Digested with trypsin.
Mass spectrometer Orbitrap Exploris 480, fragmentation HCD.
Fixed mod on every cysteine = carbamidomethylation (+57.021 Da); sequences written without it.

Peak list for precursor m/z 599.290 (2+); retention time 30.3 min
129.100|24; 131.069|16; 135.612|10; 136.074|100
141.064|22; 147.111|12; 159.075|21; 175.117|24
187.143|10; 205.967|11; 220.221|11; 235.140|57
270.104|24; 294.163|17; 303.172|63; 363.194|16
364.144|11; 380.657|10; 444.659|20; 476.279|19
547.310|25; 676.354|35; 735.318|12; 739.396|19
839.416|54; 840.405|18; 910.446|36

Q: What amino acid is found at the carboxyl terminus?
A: The residue is arginine (R).

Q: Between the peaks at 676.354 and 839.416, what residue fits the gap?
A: Gap: 163.062 | Match: tyrosine (Y) | Residue mass: 163.063

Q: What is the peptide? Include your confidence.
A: ASEAYEALSTR (secure)

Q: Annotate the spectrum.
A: 175.12 [y(1)], 363.19 [y(3)], 476.28 [y(4)], 547.31 [y(5)], 676.35 [y(6)], 839.42 [y(7)], 910.45 [y(8)], 159.08 [b(2)], 141.06 [b(2)-H2O], 270.10 [b(3)-H2O], 364.14 [EAY internal], 136.07 [imm Y]

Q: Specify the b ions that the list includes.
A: b2.

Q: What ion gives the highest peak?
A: m/z 136.074 is imm Y: the immonium ion of tyrosine.